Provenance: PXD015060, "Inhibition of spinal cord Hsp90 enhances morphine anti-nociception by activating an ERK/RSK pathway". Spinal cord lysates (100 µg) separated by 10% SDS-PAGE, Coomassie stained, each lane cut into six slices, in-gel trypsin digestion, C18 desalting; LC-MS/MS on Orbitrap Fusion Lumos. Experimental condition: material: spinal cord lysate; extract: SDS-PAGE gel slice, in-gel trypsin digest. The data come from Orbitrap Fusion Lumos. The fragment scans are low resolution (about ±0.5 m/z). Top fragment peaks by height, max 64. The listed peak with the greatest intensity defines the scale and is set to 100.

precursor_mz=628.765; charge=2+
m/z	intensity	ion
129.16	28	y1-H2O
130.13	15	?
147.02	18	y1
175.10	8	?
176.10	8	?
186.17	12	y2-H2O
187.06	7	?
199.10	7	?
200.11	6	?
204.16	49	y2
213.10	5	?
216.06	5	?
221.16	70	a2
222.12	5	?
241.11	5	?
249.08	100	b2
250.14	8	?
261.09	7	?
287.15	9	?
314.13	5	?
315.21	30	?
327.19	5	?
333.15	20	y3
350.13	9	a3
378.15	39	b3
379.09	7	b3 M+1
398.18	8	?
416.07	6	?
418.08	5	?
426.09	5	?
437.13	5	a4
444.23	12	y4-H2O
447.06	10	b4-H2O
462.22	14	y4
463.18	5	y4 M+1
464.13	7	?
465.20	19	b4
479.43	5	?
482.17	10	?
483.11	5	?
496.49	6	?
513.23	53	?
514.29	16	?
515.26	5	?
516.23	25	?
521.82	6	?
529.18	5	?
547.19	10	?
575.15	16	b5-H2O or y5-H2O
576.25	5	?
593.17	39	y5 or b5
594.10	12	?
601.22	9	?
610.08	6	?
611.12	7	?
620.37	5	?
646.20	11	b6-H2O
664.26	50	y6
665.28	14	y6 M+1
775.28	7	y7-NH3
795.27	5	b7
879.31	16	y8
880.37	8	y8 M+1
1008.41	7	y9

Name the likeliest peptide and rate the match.
(-17.03)-QHESQAMEEGK
Estimated confidence: 99%